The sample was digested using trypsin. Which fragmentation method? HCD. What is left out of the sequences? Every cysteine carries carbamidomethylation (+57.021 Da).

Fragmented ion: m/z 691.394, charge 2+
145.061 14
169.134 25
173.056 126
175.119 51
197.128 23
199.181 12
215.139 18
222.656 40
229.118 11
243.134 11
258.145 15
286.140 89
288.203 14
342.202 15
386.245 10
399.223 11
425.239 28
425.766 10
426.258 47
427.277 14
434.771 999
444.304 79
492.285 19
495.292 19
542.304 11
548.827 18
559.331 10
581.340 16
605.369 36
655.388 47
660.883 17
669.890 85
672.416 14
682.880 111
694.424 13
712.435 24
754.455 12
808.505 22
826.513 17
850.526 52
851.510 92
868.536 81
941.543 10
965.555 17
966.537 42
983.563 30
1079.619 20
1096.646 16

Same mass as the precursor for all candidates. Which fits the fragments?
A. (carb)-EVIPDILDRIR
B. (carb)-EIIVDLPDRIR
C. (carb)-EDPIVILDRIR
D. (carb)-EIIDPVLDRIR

D.

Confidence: confident, 99%
Peaks accounted for: 145.06 is a1, 169.13 is PV-CO internal, 173.06 is b1, 175.12 is y1, 197.13 is PV internal, 229.12 is ID internal, 258.15 is a2, 286.14 is b2, 288.20 is y2, 342.20 is IID internal, 386.25 is y6^2, 399.22 is b3, 425.24 is IDPV internal, 425.77 is y7-H2O^2, 426.26 is y7-NH3^2, 427.28 is y3-NH3, 434.77 is y7^2, 444.30 is y3, 492.29 is y8^2, 542.30 is y4-NH3, 548.83 is y9^2, 559.33 is y4, 581.34 is PVLDR internal, 605.37 is y10^2, 655.39 is y5-NH3, 672.42 is y5, 682.88 is parent-NH3^2, 694.42 is PVLDRI internal, 754.46 is y6-NH3, 850.53 is y7-H2O, 851.51 is y7-NH3, 868.54 is y7, 965.56 is y8-H2O, 966.54 is y8-NH3, 983.56 is y8, 1079.62 is y9-NH3, 1096.65 is y9